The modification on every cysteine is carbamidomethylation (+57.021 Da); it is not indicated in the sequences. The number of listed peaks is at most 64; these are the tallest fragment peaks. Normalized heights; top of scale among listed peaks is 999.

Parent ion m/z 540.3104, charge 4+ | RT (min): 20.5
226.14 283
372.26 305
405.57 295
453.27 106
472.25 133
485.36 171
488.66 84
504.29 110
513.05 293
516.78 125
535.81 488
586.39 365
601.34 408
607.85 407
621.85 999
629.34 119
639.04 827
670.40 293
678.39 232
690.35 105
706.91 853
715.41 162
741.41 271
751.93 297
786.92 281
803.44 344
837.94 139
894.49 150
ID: no reliable match
Precursor neutral mass: 2157.212 Da

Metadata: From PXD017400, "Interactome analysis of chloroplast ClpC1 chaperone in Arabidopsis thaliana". The sample was taken from Arabidopsis thaliana. Conditions of this sample: material: rosette leaf, StrepTactin affinity eluate. Protease: trypsin. Measured on Q Exactive.